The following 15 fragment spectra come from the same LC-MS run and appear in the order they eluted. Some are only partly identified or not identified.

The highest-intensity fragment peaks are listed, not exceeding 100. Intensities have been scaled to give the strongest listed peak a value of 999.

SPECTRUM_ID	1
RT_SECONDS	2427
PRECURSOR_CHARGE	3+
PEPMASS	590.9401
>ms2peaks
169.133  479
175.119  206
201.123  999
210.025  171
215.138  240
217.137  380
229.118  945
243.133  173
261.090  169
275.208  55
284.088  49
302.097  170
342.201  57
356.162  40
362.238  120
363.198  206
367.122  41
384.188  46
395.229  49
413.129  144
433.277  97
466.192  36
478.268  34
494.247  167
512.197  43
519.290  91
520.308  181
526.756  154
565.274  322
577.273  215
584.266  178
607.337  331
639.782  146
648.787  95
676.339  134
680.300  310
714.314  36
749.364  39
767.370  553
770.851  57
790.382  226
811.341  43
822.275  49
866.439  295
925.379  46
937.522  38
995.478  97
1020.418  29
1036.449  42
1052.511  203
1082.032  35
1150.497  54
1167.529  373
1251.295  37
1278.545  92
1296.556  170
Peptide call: MAALSEDGRYGLNC[Carbamidomethyl]GR with an M+1 precursor
Confidence: low
Next best: -
What each peak is:
- y1+ +R, 175.119
- y8+, 995.478
- y9+ +G, 1052.511
- y9++, 526.756
- y10+ +D, 1167.529
- y10++, 584.266
- y11+ +E, 1296.556
- y11++, 648.787
- y10-NH3+, 1150.497
- y11-H2O+, 1278.545
- y11-H2O++, 639.782

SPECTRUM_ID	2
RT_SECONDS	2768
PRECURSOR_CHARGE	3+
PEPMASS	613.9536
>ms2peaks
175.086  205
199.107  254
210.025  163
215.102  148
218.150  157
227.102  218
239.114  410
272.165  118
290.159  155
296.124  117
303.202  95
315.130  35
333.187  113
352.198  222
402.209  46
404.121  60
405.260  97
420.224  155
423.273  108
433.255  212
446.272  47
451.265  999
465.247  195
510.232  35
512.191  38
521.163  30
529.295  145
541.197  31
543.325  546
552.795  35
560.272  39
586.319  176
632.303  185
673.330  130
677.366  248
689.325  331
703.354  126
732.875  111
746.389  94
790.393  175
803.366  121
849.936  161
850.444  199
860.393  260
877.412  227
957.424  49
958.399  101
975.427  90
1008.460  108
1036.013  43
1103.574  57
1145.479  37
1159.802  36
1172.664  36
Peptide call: HTIVPESTDGNGPDW[Oxidation]AK
Confidence: medium
Next best: -
What each peak is:
- y2+ +AK, 218.150
- y3+ +W[Oxidation], 420.224
- y5+ +PD, 632.303
- y6+ +G, 689.325
- y7+ +N, 803.366
- y8+ +G, 860.393
- y9+ +D, 975.427
- b2+ +HT, 239.114
- b3+ +I, 352.198
- b4+ +V, 451.265
- b6+ +PE, 677.366
- y9-NH3+, 958.399
- y11-H2O+, 1145.479
- b4-H2O+, 433.255
- b7-H2O+, 746.389
- a4+, 423.273
- int(PE-CO), 199.107
- int(PE), 227.102

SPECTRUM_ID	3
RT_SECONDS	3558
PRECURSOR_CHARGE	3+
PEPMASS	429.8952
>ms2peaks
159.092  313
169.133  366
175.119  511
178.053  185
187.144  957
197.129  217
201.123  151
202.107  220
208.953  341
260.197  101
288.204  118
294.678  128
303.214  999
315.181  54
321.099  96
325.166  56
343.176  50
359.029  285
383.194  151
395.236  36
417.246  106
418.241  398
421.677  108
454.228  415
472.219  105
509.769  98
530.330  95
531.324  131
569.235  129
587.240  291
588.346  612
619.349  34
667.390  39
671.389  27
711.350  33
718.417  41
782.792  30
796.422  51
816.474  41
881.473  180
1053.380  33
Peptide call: [Formyl]-KWEDIGLDKR
Confidence: medium
Next best: K[Formyl]WEDIGLDKR (very low)
The peaks do not settle the modification site.
What each peak is (top candidate):
- y1+ +R, 175.119
- y2+ +K, 303.214
- y3+ +D, 418.241
- y4+ +L, 531.324
- y5+ +G, 588.346
- y5++, 294.678
- b2+ +[Formyl]-KW, 343.176
- b3+ +E, 472.219
- b2-H2O+, 325.166
- b4-H2O+, 569.235
- a2+, 315.181
- imm. W, 159.092

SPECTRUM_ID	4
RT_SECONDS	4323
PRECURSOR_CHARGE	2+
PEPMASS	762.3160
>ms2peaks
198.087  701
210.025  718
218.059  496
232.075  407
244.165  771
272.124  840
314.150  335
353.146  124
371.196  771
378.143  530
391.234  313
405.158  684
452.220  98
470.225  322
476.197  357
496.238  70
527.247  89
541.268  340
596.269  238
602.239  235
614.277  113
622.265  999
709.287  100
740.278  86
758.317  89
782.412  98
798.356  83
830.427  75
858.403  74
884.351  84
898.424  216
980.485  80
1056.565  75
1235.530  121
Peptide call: GC[Carbamidomethyl]APGSEVGSPFC[Carbamidomethyl]AQ
Confidence: fairly high
Next best: -
Intensity explained: 36%; Bonds covered: 6 of 14
What each peak is:
- y3+ +C[Carbamidomethyl]AQ, 378.143
- y5+ +PF, 622.265
- y6+ +S, 709.287
- y12+, 1235.530
- b2+ +GC[Carbamidomethyl], 218.059
- b8+, 758.317
- b10-H2O+, 884.351
- int(PFC[Carbamidomethyl]), 405.158
- int(PGSEV), 470.225
- int(PFC[Carbamidomethyl]A), 476.197
- int(PGSEVG), 527.247

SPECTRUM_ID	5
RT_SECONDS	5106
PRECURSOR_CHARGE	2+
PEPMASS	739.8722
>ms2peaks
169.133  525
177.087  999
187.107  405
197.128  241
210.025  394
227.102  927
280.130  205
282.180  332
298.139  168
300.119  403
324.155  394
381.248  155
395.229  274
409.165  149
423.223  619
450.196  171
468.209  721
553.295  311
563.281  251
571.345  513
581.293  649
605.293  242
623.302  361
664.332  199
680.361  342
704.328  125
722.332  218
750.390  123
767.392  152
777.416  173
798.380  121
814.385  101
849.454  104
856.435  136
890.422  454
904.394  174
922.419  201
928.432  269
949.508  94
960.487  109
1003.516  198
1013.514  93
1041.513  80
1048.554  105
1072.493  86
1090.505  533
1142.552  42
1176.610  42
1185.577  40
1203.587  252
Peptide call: EAPEPVPDSPAIVSA
Confidence: fairly high
Next best: -
Intensity explained: 48%; Bonds covered: 6 of 14
What each peak is:
- y2+ +SA, 177.087
- y9+, 856.435
- b3+ +EAP, 298.139
- b6+ +EPV, 623.302
- b9+ +PDS, 922.419
- b11+ +PA, 1090.505
- b12+ +I, 1203.587
- b3-H2O+, 280.130
- b6-H2O+, 605.293
- b9-H2O+, 904.394
- b11-H2O+, 1072.493
- b12-H2O+, 1185.577
- int(PAI), 282.180
- int(PDS), 300.119
- int(PEP), 324.155
- int(PAIV), 381.248
- int(PEPV), 423.223
- int(PDSPA), 468.209
- int(PDSPAI), 581.293

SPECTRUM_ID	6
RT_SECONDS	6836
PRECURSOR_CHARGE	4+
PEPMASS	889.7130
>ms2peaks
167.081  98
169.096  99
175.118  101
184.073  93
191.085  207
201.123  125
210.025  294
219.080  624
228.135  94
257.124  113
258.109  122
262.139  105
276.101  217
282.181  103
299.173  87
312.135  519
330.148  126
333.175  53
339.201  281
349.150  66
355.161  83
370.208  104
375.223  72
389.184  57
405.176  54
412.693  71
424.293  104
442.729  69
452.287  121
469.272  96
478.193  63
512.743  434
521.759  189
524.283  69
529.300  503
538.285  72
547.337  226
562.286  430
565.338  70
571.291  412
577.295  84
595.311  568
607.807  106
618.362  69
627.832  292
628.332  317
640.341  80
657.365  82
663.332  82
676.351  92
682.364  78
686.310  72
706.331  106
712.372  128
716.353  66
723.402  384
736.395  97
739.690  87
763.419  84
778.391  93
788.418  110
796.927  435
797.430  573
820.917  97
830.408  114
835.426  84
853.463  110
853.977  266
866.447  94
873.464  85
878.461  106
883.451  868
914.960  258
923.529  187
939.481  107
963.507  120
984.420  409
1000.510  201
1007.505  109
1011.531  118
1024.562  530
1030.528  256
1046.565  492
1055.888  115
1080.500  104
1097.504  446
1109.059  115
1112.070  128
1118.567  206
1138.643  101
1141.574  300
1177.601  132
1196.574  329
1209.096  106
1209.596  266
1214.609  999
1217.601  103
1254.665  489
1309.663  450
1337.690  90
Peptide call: M[Oxidation]AGLGLYGHYVRPHVGTYLDEAITSIKGYLDK with an M+2 precursor
Confidence: fairly high
Next best: -
Intensity explained: 19%; Bonds covered: 13 of 31
What each peak is:
- y2+ +DK, 262.139
- y3+ +L, 375.223
- y4+ +Y, 538.285
- y5+ +G, 595.311
- y6+ +K, 723.402
- y8+ +SI, 923.529
- y9+ +T, 1024.562
- y28+++, 1055.888
- b2+ +M[Oxidation]A, 219.080
- b3+ +G, 276.101
- b4+ +L, 389.184
- b13++, 716.353
- b20++, 1109.059
- b20+++, 739.690
- b22++ +EA, 1209.096
- y5-H2O+, 577.295
- a2+, 191.085
- b22++ M+1, 1209.596

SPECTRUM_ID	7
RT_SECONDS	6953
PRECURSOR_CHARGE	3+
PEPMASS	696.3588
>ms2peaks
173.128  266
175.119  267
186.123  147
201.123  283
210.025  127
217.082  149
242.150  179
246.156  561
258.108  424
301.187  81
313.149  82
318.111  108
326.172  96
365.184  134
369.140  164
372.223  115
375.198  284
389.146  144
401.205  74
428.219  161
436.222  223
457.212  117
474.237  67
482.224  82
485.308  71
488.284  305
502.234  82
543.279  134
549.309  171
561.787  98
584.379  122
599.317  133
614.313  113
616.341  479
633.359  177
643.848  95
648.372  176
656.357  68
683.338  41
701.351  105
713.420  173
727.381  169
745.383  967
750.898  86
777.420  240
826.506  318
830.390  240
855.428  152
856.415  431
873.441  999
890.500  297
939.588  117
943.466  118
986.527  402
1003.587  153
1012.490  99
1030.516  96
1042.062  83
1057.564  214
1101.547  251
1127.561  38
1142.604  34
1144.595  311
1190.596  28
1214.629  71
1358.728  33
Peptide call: GKN[Deamidated]EIASEISALQEQLEAR
Confidence: fairly high
Next best: -
Intensity explained: 68%; Bonds covered: 15 of 18
What each peak is:
- y1+ +R, 175.119
- y2+ +A, 246.156
- y3+ +E, 375.198
- y4+ +L, 488.284
- y5+ +Q, 616.341
- y6+ +E, 745.383
- y7+ +Q, 873.441
- y8+ +L, 986.527
- y9+ +A, 1057.564
- y10+ +S, 1144.595
- b2+ +GK, 186.123
- b5+ +N[Deamidated]EI, 543.279
- b6+ +A, 614.313
- b7+ +S, 701.351
- b8+ +E, 830.390
- b9+ +I, 943.466
- b10+ +S, 1030.516
- b11+ +A, 1101.547
- b12+ +L, 1214.629
- y5-NH3+, 599.317
- y6-H2O+, 727.381
- y7-H2O+, 855.428
- y7-NH3+, 856.415
- y7-H2O++, 428.219
- y10-NH3+, 1127.561
- b7-H2O+, 683.338
- b10-H2O+, 1012.490
- int(IS-CO), 173.128
- int(IS), 201.123
- int(SE), 217.082
- int(LQ), 242.150
- int(QE), 258.108
- int(EIAS), 401.205

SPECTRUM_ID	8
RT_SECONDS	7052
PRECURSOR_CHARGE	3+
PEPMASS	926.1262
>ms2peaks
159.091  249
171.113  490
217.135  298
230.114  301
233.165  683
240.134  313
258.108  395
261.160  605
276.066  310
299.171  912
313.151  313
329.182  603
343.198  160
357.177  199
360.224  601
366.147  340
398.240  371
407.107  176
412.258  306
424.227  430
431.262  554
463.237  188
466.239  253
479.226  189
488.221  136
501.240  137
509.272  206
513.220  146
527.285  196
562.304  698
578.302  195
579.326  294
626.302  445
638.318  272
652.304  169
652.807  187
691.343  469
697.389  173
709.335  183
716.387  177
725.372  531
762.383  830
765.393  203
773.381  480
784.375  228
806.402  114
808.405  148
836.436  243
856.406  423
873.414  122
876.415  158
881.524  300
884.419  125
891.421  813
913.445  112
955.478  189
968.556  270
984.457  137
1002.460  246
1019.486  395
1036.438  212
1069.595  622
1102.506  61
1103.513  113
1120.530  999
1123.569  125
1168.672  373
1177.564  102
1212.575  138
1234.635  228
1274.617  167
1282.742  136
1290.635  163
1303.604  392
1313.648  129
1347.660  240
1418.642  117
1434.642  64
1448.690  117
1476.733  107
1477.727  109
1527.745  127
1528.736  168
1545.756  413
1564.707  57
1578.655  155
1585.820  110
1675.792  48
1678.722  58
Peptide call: FLYMAVM[Oxidation]VQEPTGGITQEAEMANVK with an M+3 precursor
Confidence: fairly high
Next best: -
Intensity explained: 54%; Bonds covered: 17 of 24
What each peak is:
- y3+ +NVK, 360.224
- y4+ +A, 431.262
- y5+ +M, 562.304
- y6+ +E, 691.343
- y7+ +A, 762.383
- y8+ +E, 891.421
- y9+ +Q, 1019.486
- y10+ +T, 1120.530
- y12+ +GI, 1290.635
- y13+ +G, 1347.660
- y14+ +T, 1448.690
- y15+ +P, 1545.756
- y15++, 773.381
- y24++, 1313.648
- b2+ +FL, 261.160
- b3+ +Y, 424.227
- b5+ +MA, 626.302
- b6+ +V, 725.372
- y3-NH3+, 343.198
- y8-H2O+, 873.414
- y9-NH3+, 1002.460
- y9-H2O++, 501.240
- y10-H2O+, 1102.506
- y10-NH3+, 1103.513
- y15-H2O+, 1527.745
- y15-NH3+, 1528.736
- b7-CH4SO+, 808.405
- a2+, 233.165
- int(AV), 171.113
- int(TQ), 230.114
- int(QE), 258.108
- int(PTGG), 313.151
- int(TGGI), 329.182
- int(VQE), 357.177
- int(YMA), 366.147
- int(PTGGIT), 527.285

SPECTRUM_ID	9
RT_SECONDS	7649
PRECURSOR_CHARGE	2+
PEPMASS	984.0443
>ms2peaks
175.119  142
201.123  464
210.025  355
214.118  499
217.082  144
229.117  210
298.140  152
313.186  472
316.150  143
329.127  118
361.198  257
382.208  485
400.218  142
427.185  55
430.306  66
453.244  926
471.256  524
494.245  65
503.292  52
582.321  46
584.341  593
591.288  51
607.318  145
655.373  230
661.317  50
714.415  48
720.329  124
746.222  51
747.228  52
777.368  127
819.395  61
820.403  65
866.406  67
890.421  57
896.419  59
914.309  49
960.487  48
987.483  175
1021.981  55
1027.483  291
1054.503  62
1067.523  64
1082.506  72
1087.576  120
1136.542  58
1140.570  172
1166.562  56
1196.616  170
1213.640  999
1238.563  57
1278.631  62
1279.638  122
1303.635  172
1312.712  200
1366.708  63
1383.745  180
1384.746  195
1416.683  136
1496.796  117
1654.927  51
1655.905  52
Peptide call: [Carbamyl]-GIVSALAVPLLEEENNKK
Confidence: fairly high
Next best: -
Intensity explained: 54%; Bonds covered: 9 of 17
What each peak is:
- y4+, 503.292
- y7+ +EEE, 890.421
- y10+ +PLL, 1213.640
- y10++, 607.318
- y11+ +V, 1312.712
- y12+ +A, 1383.745
- b2+ +[Carbamyl]-GI, 214.118
- b3+ +V, 313.186
- b4+ +S, 400.218
- b5+ +A, 471.256
- b6+ +L, 584.341
- b7+ +A, 655.373
- y10-NH3+, 1196.616
- y12-NH3+, 1366.708
- b4-H2O+, 382.208
- b5-H2O+, 453.244
- y12+ M+1, 1384.746

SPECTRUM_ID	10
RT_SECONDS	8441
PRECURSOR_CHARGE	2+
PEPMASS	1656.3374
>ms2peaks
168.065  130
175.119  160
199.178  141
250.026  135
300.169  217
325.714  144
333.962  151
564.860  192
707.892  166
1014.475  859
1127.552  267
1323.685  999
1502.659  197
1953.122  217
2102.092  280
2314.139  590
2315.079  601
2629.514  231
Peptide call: WLILNTQQPDGIFNEFAPVIHAEMTGNVR with an M+1 precursor
Confidence: low
Next best: -
What each peak is:
- y1+ +R, 175.119
- y9+, 1014.475
- y10+ +I, 1127.552
- y12+ +PV, 1323.685
- y21+, 2314.139
- b2+ +WL, 300.169

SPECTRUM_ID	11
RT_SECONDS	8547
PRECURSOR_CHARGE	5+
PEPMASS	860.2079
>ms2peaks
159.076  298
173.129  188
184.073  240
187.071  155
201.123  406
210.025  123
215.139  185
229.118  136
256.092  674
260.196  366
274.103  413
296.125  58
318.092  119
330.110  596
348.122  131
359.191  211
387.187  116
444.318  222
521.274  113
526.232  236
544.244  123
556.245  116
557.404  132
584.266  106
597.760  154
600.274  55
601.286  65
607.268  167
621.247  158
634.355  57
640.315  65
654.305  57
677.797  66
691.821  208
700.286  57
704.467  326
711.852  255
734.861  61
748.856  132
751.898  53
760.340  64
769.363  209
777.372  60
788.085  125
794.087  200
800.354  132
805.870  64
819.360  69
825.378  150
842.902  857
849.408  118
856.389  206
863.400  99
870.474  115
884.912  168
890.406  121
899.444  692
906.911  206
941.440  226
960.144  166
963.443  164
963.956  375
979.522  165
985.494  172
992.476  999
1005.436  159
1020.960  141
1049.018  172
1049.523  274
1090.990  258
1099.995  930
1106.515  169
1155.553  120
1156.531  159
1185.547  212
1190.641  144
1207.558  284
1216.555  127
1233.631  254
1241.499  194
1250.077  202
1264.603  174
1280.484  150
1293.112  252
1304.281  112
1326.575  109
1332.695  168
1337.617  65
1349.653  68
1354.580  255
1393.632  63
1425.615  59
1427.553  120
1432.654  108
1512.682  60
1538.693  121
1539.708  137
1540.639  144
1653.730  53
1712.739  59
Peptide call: GTDLTSDTAHFLDHSLGLSDDLGELFDRGDDC[Carbamidomethyl]DFLIAIK with an M+2 precursor
Confidence: high
Next best: -
Intensity explained: 53%; Bonds covered: 19 of 38
What each peak is:
- y2+ +IK, 260.196
- y4+ +IA, 444.318
- y5+ +L, 557.404
- y6+ +F, 704.467
- y8+ +C[Carbamidomethyl]D, 979.522
- y12++, 711.852
- y13++ +D, 769.363
- y14++ +F, 842.902
- y15++ +L, 899.444
- y16++ +E, 963.956
- y17++ +G, 992.476
- y18++ +L, 1049.018
- y19++ +D, 1106.515
- y21++ +SD, 1207.558
- b2+ +GT, 159.076
- b3+ +D, 274.103
- b4+ +L, 387.187
- b16++, 856.389
- b17++ +G, 884.912
- b18++ +L, 941.440
- b21++ +SDD, 1099.995
- b22++ +L, 1156.531
- b3-H2O+, 256.092
- b21-H2O++, 1090.990
- a4+, 359.191
- int(SL-CO), 173.129
- int(GE), 187.071
- int(SL), 201.123
- int(LT), 215.139
- int(DL), 229.118
- int(SDD), 318.092
- y18++ M+1, 1049.523

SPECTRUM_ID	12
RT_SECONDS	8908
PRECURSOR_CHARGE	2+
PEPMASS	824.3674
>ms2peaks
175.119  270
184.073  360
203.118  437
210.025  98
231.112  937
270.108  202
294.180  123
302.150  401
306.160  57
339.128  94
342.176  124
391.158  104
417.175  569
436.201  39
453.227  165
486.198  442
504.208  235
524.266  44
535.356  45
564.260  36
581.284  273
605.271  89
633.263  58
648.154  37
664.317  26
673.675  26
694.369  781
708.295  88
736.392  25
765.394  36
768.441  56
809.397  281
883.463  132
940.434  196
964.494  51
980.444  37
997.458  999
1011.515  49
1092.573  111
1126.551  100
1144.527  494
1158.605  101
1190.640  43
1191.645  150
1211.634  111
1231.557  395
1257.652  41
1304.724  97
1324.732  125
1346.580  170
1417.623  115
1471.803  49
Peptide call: [Delta:H(2)C(2)]-FGADSFGMDLGAFMR
Confidence: fairly high
Next best: -
Intensity explained: 74%; Bonds covered: 13 of 14
What each peak is:
- y1+ +R, 175.119
- y2+ +M, 306.160
- y3+ +F, 453.227
- y4+ +A, 524.266
- y5+ +G, 581.284
- y6+ +L, 694.369
- y7+ +D, 809.397
- y8+ +M, 940.434
- y9+ +G, 997.458
- y10+ +F, 1144.527
- y11+ +S, 1231.557
- y12+ +D, 1346.580
- y13+ +A, 1417.623
- b2+ +[Delta:H(2)C(2)]-FG, 231.112
- b3+ +A, 302.150
- b4+ +D, 417.175
- b5+ +S, 504.208
- b7+ +FG, 708.295
- y3-NH3+, 436.201
- y5-NH3+, 564.260
- b5-H2O+, 486.198
- b6-H2O+, 633.263
- a2+, 203.118

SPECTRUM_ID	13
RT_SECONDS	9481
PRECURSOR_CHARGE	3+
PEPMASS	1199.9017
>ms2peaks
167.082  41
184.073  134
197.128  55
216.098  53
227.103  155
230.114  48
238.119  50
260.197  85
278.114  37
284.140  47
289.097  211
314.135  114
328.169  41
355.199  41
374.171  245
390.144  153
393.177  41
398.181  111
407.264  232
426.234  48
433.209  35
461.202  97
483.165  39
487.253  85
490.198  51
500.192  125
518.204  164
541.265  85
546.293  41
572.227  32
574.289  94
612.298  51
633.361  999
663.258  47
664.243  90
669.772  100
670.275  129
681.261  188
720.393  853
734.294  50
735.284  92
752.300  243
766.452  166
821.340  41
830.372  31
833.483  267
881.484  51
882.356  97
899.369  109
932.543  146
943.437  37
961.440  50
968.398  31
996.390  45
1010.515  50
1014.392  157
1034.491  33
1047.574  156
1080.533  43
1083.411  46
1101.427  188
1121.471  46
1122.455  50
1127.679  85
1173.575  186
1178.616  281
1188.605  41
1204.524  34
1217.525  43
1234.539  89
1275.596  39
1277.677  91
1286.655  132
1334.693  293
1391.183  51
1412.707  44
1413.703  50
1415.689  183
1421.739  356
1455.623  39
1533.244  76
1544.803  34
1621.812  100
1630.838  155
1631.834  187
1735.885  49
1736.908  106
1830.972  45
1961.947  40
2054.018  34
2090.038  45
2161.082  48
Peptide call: C[Carbamidomethyl]QTQYAFDSPSAVADAM[Oxidation]GGSLSGVMDVLSPEFIK with an M+3 precursor
Confidence: fairly high
Next best: -
Intensity explained: 65%; Bonds covered: 21 of 33
What each peak is:
- y2+ +IK, 260.197
- y3+ +F, 407.264
- y5+ +PE, 633.361
- y6+ +S, 720.393
- y7+ +L, 833.483
- y8+ +V, 932.543
- y9+ +D, 1047.574
- y10+ +M, 1178.616
- y11+ +V, 1277.677
- y12+ +G, 1334.693
- y13+ +S, 1421.739
- y17+, 1735.885
- b2+ +C[Carbamidomethyl]Q, 289.097
- b3+ +T, 390.144
- b4+ +Q, 518.204
- b5+ +Y, 681.261
- b6+ +A, 752.300
- b7+ +F, 899.369
- b8+ +D, 1014.392
- b9+ +S, 1101.427
- b13+, 1455.623
- b4-H2O+, 500.192
- b5-H2O+, 663.258
- b5-NH3+, 664.243
- b6-H2O+, 734.294
- b6-NH3+, 735.284
- b7-NH3+, 882.356
- b8-H2O+, 996.390
- b9-H2O+, 1083.411
- int(PE), 227.103
- int(QT), 230.114
- int(SPE), 314.135
- int(PSAV), 355.199
- int(PEF), 374.171
- int(TQY), 393.177
- int(PSAVA), 426.234
- int(SPEF), 461.202
- int(PEFI), 487.253
- int(PSAVAD), 541.265

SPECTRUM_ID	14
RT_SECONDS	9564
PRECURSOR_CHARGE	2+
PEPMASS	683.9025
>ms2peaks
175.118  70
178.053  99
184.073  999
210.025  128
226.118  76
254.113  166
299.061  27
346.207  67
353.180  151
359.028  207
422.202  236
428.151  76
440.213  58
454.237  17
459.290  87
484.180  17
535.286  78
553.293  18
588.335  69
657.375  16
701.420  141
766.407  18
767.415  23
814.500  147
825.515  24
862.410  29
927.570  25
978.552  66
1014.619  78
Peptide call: GD[Dehydrated]VVSILLELQAK
Confidence: fairly high
Next best: -
Intensity explained: 43%; Bonds covered: 8 of 12
What each peak is:
- y3+ +QAK, 346.207
- y4+ +L, 459.290
- y5+ +E, 588.335
- y6+ +L, 701.420
- y7+ +L, 814.500
- y9+ +SI, 1014.619
- b3+ +GD[Dehydrated]V, 254.113
- b4+ +V, 353.180
- b5+ +S, 440.213
- b6+ +I, 553.293
- b5-H2O+, 422.202
- b6-H2O+, 535.286
- a3+, 226.118

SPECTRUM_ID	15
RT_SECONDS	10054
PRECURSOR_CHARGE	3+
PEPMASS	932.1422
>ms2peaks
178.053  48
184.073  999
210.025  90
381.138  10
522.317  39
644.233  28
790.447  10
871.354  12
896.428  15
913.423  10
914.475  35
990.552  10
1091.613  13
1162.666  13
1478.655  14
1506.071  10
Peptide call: AN[Ammonia-loss]TENMNIFFSPLGIATSLAMLSLGAK
Confidence: very low
Next best: ANTEN[Ammonia-loss]MNIFFSPLGIATSLAMLSLGAK (very low)
The peaks do not settle the modification site.
What each peak is (top candidate):
- y8+, 790.447
- y10+ +SL, 990.552
- y11+ +T, 1091.613
- y12+ +A, 1162.666
- b6+, 644.233
- b8+ +NI, 871.354
- b4-H2O+, 381.138

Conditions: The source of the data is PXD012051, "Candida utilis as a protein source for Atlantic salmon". Taxonomy: Salmo salar. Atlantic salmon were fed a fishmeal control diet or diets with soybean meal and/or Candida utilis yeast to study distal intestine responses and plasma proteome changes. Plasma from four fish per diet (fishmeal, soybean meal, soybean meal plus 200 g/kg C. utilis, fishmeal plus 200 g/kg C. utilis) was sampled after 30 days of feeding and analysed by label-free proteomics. Conditions of this sample: material: blood plasma. Cleaved with trypsin. The experiment used Q Exactive as its mass spectrometer.